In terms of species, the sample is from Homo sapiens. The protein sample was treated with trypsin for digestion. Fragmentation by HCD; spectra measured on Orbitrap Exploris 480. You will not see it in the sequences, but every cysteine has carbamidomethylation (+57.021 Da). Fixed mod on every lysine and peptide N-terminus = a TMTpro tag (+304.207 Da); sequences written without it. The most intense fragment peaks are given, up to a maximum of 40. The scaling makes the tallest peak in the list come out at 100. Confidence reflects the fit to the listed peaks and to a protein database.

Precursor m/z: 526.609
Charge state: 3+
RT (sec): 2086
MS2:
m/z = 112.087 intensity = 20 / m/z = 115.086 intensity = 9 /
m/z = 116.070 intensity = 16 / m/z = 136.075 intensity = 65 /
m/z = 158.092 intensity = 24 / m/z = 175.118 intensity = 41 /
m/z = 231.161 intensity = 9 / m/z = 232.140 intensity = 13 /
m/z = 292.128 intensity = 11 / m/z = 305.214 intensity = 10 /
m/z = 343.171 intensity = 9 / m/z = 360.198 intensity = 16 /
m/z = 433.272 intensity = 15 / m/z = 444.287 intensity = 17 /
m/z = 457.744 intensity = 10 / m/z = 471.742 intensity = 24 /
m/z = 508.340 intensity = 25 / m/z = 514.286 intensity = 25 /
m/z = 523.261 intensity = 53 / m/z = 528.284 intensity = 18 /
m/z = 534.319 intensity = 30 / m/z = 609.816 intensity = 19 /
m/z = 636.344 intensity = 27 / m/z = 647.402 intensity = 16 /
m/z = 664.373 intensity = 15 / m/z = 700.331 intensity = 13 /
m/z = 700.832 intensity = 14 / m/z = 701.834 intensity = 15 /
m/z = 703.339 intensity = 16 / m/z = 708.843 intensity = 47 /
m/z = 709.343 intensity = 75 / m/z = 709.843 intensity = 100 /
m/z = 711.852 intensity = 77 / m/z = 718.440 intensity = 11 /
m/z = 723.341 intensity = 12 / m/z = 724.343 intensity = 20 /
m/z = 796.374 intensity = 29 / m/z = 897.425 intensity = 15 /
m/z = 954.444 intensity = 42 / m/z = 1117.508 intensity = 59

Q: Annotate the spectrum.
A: 175.118: y1 +R, 232.140: y2 +G, 360.198: y3 +Q, 523.261: y4 +Y, 636.344: y5 +I, 796.374: y6 +C, 897.425: y7 +T, 954.444: y8 +G, 1117.508: y9 +Y, 231.161: b1^2 +R, 471.742: b5^2, 528.284: b6^2 +I, 609.816: b7^2 +Y, 158.092: y1-NH3, 343.171: y3-NH3, 664.373: b3-NH3, 292.128: internal YQ, 112.087: Imm-R-NH3, 136.075: Imm-Y, 305.214: tag ion

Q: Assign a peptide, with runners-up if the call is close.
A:
1. RYGTCIYQGR (confidence 0.99)

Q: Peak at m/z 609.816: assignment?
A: m/z 609.816, ion b7^2, the first 7 residues (RYGTCIY), charge 2+.

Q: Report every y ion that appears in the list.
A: y1, y2, y3, y4, y5, y6, y7, y8 and y9.

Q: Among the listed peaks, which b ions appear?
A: b1, b5, b6 and b7.

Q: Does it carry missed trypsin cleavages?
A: 1, on the C-terminal side of R1.